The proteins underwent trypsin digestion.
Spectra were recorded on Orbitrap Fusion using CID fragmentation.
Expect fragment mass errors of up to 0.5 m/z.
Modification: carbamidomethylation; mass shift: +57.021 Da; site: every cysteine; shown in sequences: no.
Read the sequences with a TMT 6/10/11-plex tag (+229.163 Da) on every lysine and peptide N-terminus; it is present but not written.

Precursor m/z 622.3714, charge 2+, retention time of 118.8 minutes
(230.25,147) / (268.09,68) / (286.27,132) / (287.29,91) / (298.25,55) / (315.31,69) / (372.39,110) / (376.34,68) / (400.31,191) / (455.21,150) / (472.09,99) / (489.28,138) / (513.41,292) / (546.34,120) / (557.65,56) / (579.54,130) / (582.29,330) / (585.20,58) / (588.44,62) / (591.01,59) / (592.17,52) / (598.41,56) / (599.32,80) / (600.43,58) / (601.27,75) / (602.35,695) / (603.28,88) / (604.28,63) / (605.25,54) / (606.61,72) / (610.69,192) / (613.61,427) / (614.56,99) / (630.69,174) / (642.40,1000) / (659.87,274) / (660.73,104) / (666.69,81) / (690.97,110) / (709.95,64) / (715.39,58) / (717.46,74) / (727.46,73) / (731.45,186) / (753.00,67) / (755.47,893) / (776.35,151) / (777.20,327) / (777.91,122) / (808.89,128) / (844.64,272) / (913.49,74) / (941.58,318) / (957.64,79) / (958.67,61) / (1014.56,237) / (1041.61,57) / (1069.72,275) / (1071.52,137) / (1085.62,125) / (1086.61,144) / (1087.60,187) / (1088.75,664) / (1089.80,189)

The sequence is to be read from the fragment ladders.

Precursor m/z 622.3714 at 2+ works out to 1242.728 Da neutral mass.

y-ion series, C-terminus onward, starting at 19.018 (water plus a proton):
y(n) 489.28: +470.26 = a gap that fits K(+229.16) + L/I (order open)
y(n) 602.35: +113.07 = L/I
y(n) 731.45: +129.10 = E
y(n) 844.64: +113.19 = L/I
y(n) 957.64: +113.00 = L/I
Subtract the last y ion from the whole peptide (MH+): 286.10 = G with the terminal +229.16

Beginning at a proton (1.007), read the b ions from the N-terminus:
b2 400.31: +399.30 = a gap that fits A + V, or G + L/I, after taking off the terminal +229.16 (order open)
b3 513.41: +113.10 = L/I
b4 642.40: +128.99 = E
b5 755.47: +113.07 = L/I
b6 941.58: +186.11 = W
b7 1069.72: +128.14 = Q
Step from the last b ion to MH+ less water: 156.00 = R

Calculated mass 1242.729 Da; matched peptide GLLEIWQR. Note that the steps do not separate L from I.

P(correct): 99%
Peak labels:
- y2-NH3, 286.27
- a2, 372.39
- b2, 400.31
- y3, 489.28
- b3, 513.41
- y4, 602.35
- y4 isotope, 603.28
- parent-H2O 2+, 613.61
- b4, 642.40
- a5, 727.46
- y5, 731.45
- b5, 755.47
- y6, 844.64
- b6, 941.58
- y7, 957.64
- y7 isotope, 958.67
- a7, 1041.61
- b7, 1069.72